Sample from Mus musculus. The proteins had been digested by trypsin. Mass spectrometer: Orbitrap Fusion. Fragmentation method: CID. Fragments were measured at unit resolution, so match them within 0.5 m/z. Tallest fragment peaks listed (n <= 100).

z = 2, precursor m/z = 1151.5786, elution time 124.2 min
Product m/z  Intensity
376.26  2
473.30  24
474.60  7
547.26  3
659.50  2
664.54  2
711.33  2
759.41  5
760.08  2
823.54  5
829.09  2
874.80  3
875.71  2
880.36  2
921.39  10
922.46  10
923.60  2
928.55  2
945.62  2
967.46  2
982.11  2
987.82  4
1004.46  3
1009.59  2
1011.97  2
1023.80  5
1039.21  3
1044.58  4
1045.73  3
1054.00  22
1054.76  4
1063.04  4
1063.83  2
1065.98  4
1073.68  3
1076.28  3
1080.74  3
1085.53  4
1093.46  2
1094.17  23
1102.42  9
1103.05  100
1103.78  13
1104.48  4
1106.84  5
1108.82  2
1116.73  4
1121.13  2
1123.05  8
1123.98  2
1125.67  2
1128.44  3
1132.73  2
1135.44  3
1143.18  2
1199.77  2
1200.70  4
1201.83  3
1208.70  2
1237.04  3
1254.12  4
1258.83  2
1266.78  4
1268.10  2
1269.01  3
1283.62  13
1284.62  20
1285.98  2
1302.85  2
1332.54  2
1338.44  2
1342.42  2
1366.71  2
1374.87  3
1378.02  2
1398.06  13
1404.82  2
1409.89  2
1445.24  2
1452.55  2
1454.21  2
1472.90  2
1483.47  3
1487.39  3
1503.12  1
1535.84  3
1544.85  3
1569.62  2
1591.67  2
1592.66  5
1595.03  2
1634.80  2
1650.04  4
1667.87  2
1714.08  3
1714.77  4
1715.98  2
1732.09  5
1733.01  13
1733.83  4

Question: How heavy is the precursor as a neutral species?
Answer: 2301.143 Da [(m/z − 1.00728) × 2].

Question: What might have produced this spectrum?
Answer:
  [TMT6plex]-SETLVNAQQT[Phospho]PLGT[Phospho]PK[TMT6plex] (confident, 99%)

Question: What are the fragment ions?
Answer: y1 376.26, y2 473.30, b3 547.26, y4 711.33, b5 759.41, y6-H3PO4 823.54, y6 921.39, y7-H3PO4 1004.46, a8 1044.58, y7-NH3 1085.53, y7 1102.42, precursor-H3PO4^2 1103.05, y8-H3PO4 1132.73, b9 1200.70, b9 iso1 1201.83, b10-H3PO4 1283.62, y12-H3PO4 1544.85